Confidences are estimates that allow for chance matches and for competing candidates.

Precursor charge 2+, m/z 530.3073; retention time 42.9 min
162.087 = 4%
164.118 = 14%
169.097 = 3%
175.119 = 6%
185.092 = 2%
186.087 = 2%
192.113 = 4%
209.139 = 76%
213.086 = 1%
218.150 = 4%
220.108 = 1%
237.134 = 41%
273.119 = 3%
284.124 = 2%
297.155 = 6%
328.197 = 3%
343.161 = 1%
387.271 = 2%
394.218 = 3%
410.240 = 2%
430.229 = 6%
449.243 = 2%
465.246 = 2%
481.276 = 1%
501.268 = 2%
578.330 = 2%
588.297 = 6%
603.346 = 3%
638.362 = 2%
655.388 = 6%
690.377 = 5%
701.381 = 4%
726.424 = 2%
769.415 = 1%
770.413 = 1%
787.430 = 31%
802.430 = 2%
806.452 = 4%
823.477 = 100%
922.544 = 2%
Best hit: HVPAPAQIAR
Estimated confidence: very strong, 99%
Lower-ranked matches: -
Modifications: none; Formula: C47H78N16O12; Calculated mass: 1058.5985 Da; Error: +1.4 ppm; Bonds covered: 5 of 9; From protein: Large ribosomal subunit assembly factor BipA (typA, Q5LRU3); Protein's organism: Ruegeria pomeroyi; Precursor neutral mass: 1058.600 Da; Order not fixed by the main ion series: P5-A9
Interpreted peaks: int. PA 169.097 | y1+ 175.119 | a2+ 209.139 | b2+ 237.134 | int. PAQ 297.155 | y6++ 328.197 | int. PAQI 410.240 | int. PAPAQ 465.246 | int. PAQIA 481.276 | int. PAPAQI 578.330 | y6-NH3+ 638.362 | y6+ 655.388 | y7+ 726.424 | y8-NH3+ 806.452 | y8+ 823.477 | y9+ 922.544
Likely interfering peptide: GTTTLSAPDAK (2+, m/z 531.28): y2+ 218.150 | y4+ 430.229 | y5+ 501.268 | y6+ 588.297 | y7+ 701.381 | y8+ 802.430

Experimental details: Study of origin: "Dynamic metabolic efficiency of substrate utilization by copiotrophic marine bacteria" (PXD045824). Species in the dataset: Alteromonas macleodii and Ruegeria pomeroyi DSS-3. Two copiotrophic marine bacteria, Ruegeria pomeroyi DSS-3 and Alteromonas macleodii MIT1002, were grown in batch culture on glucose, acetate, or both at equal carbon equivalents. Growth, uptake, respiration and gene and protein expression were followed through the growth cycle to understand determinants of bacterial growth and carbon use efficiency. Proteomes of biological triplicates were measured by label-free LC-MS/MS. Recorded for this sample: strain: DSS-3; material: cells; medium: acetate. The enzyme used for digestion was trypsin. Which instrument? Orbitrap Fusion.